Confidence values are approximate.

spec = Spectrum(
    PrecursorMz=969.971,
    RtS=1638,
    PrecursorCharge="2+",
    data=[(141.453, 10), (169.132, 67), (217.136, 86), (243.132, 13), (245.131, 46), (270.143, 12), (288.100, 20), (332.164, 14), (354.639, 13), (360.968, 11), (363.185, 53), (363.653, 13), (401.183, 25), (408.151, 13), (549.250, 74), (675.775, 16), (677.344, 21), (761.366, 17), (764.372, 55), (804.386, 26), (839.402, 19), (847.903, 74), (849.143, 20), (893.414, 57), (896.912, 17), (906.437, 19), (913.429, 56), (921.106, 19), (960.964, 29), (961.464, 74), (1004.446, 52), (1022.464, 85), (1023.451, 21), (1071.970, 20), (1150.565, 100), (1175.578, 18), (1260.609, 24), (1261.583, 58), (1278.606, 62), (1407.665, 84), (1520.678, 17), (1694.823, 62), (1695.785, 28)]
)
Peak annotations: y10 (1150.57); a2 (217.14); y9 (1022.46); y12 (1407.67); y15(2+) (847.90); y5 (549.25); precursor-NH3(2+) (961.46); y11 (1278.61); y15 (1694.82); y11-NH3 (1261.58); y8 (893.41); y16(2+) (913.43); y7 (764.37); y3 (363.19); y9-H2O (1004.45); b2 (245.13); precursor-H2O(2+) (960.96); y14(2+) (804.39); b4-H2O (401.18); y11-H2O (1260.61); y6 (677.34); y15-NH3(2+) (839.40); b10 (1175.58); b16(2+) (896.91); b3 (332.16); LE internal (243.13)
Interpretation: IMSSLEQKEESKGESEK
Probability correct: 99%
Modifications: none | Matched intensity: 79% | Bonds covered: 13 of 16 | Protein match: 14-3-3 protein epsilon (MEDL_53474, A0A8S3UF93) | Residues: 62-78 | Species: Mytilus edulis | Neutral mass: 1937.927 Da

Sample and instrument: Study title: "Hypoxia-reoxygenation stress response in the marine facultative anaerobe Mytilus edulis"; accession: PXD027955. Species: Mytilus edulis. Sample details: material: digestive gland mitochondria; extract: phosphoprotein enrichment; treatment: normoxic control. Peptides were generated by digestion with trypsin. Analysis was carried out on Q Exactive.